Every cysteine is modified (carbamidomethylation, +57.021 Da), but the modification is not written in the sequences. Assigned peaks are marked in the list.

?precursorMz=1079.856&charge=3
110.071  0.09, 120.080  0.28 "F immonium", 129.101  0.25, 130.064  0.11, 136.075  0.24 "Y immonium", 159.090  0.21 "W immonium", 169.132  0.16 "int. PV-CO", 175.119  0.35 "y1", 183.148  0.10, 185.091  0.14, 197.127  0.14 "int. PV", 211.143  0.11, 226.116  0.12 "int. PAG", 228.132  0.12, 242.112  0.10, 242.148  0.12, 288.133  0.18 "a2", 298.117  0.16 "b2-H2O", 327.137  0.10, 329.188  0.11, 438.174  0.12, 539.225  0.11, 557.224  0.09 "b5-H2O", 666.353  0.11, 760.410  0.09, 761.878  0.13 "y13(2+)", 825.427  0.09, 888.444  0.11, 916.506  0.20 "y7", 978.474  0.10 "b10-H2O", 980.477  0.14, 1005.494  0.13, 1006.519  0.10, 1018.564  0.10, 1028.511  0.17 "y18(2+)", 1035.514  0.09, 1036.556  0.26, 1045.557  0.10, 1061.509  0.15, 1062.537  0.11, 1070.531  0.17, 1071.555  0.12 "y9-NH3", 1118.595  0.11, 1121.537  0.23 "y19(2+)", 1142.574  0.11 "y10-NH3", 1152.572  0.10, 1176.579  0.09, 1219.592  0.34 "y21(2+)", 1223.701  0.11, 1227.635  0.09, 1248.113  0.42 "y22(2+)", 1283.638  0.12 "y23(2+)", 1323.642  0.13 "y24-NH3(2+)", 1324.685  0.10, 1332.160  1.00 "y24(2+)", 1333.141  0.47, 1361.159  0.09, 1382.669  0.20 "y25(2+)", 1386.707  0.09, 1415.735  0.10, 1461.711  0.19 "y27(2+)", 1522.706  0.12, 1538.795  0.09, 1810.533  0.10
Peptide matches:
* EWGTTPAGPVWTAVFDYEAAGDEELTLRR | fairly high, 90%
Modifications: none
Backbone bonds with an ion: 11 of 28
Neutral mass: 3236.546 Da
Order not fixed by the main ion series: E1-W2, G3-T4, P9-V10, T12-D16, Y17-D22, E23-R28

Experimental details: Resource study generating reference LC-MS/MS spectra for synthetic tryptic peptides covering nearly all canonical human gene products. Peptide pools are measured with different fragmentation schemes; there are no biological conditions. For these spectra the fragmentation method was HCD. Sample: chemically synthesised peptides.